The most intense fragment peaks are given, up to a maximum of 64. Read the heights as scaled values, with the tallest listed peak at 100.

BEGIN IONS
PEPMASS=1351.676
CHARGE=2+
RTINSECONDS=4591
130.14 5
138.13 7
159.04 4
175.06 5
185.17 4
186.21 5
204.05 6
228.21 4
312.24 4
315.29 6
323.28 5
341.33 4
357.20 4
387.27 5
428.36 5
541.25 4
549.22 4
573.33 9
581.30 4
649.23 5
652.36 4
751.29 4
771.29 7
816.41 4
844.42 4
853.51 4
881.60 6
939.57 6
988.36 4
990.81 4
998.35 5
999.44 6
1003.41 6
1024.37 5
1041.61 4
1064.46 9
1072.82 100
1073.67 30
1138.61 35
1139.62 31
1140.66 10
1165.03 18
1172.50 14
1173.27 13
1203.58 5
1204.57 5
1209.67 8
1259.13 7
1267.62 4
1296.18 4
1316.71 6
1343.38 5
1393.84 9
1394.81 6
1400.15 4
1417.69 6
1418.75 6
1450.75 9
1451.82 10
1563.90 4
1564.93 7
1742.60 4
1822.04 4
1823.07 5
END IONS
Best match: TGSEPSPPQGGGSLGPSAPPEEIWVLR (very high, 99%)
Mods: none | Formula: C119H184N32O40 | Calculated mass: 2701.3348 Da | Intensity explained: 47% | Protein match: Caskin-1 (Caskin1, Q6P9K8) | Position in protein: 353-379 | Protein's organism: Mus musculus | Observed mass: 2701.337 Da
Peak annotations: 175.06 y1, 387.27 y3, 573.33 y4, 1041.61 y8, 1138.61 y9, 1209.67 y10, 1393.84 y12, 1450.75 y13, 1563.90 y14, 1822.04 y18, 1072.82 y21++, 1165.03 y23++, 881.60 b9, 1564.93 b18, 228.21 b3-H2O, 357.20 b4-H2O, 541.25 b6-H2O, 853.51 a9, 1394.81 y12 M+1, 1451.82 y13 M+1, 1823.07 y18 M+1

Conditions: The sample was obtained from Mus musculus. The digest was prepared with trypsin. Tandem mass spectra were obtained on Orbitrap Fusion Lumos by means of HCD fragmentation. Fragment m/z values are accurate only to about 0.5.